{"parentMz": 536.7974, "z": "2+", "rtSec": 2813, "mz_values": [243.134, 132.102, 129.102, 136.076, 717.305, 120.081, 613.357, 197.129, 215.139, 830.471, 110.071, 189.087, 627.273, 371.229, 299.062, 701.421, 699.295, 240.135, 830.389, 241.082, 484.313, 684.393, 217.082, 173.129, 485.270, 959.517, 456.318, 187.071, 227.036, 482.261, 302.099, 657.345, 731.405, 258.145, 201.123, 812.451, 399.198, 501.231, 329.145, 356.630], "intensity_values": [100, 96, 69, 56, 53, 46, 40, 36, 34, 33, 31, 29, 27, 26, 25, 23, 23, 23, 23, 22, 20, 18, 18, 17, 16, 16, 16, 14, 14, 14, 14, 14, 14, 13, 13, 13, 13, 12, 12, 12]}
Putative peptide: KELIEAQEL [high]
PTMs: none
Theoretical neutral mass: 1071.5812 Da
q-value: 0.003
Assignments: 132.102 is y1, 258.145 is b2, 371.229 is b3, 484.313 is b4, 613.357 is b5, 684.393 is b6, 812.451 is b7, 243.134 is y2-H2O, 240.135 is b2-H2O, 456.318 is a4, 329.145 is internal-EAQ

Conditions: The biological source of the sample is Homo sapiens. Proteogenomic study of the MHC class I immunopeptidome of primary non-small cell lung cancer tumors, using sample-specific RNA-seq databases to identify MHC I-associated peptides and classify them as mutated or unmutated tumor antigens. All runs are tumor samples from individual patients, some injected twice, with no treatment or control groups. These peptides were analyzed without prior protease digestion. MS instrument: orbitrap.